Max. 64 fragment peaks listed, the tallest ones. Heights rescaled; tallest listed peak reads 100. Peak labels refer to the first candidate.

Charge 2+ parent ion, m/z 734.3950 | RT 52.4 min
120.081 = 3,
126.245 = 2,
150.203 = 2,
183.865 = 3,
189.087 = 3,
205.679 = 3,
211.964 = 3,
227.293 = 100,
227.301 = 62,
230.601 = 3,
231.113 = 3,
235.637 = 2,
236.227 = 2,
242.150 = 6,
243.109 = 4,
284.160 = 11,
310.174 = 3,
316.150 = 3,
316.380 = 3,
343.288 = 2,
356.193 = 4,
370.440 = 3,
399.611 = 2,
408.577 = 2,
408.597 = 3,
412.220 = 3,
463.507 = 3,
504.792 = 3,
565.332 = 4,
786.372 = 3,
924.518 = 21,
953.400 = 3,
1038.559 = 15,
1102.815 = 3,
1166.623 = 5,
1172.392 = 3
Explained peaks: b2 189.087 | internal-VAA 242.150 | b3-H2O 284.160 | y2 310.174 | internal-IQN 356.193 | b4-H2O 412.220 | y5 565.332 | b7-H2O 786.372 | y8 924.518 | y9 1038.559 | y10 1166.623
Peptide call: STIQNPYVAALYK
Confidence in the match: secure
Close rivals: none
Monoisotopic mass: 1466.7769 Da | Intensity explained: 25% | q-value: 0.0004 | Organism: Homo sapiens | Precursor neutral mass: 1466.775 Da | Residues the ladder does not order: S1-T2, P6-V8, A9-L11, Y12-K13

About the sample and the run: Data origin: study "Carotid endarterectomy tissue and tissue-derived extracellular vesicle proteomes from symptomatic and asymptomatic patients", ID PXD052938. The sample was obtained from Homo sapiens. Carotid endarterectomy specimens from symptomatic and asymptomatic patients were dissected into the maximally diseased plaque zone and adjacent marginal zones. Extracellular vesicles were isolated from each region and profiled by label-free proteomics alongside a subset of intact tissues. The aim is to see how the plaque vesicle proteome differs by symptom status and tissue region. The peptides come from proteins digested with trypsin. Instrument used: Orbitrap Exploris 480. Fragmentation used: HCD.